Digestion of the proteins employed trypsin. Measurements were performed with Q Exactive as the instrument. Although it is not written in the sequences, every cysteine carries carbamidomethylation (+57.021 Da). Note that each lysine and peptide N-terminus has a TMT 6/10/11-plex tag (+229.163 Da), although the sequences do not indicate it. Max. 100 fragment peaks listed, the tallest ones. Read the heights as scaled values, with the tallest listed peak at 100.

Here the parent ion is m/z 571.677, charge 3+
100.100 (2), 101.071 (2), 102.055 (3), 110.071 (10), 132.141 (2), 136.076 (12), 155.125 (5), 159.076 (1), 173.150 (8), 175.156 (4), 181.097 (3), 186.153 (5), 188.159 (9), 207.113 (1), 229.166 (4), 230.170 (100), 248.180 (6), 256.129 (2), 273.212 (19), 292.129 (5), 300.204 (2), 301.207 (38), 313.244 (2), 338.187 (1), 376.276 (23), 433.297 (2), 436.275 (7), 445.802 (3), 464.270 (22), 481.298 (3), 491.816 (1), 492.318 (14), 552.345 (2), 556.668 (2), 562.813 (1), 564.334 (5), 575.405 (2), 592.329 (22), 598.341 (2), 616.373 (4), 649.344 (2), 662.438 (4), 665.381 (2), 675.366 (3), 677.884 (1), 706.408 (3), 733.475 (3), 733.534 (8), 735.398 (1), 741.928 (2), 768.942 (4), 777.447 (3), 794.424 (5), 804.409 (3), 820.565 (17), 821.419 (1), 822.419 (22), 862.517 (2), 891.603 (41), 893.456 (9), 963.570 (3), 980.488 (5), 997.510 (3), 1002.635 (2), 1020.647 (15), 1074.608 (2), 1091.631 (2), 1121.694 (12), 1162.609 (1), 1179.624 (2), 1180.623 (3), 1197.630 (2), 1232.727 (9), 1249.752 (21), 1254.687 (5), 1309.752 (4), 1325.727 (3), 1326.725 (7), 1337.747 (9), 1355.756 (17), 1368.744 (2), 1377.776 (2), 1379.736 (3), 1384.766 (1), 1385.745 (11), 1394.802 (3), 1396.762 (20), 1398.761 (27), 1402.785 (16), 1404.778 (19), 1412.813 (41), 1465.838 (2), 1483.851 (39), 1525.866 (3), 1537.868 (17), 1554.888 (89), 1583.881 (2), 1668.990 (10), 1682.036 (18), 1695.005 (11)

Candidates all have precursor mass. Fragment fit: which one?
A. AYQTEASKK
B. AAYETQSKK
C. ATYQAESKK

Candidate A: AYQTEASKK. The number of matched b and y ions is 15 for A, 8 for B and 9 for C.

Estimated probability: 99%
Fragment ions: y1 +K (376.276), y2 +K (733.534), y3 +S (820.565), y4 +A (891.603), y5 +E (1020.647), y6 +T (1121.694), y7 +Q (1249.752), y8 +Y (1412.813), b1 +A (301.207), b2 +Y (464.270), b3 +Q (592.329), b5 +TE (822.419), b6 +A (893.456), b7 +S (980.488), b8 +K (1337.747), y5-18 (1002.635), y6-18(2+) (552.345), y7-17 (1232.727), y7-18(2+) (616.373), y8-18 (1394.802), b4-18 (675.366), b5-18 (804.409), a1 (273.212), a2 (436.275), a3 (564.334), a5 (794.424), a8 (1309.752), immonium Q (101.071), immonium E (102.055), immonium Y (136.076), whole tag (230.170)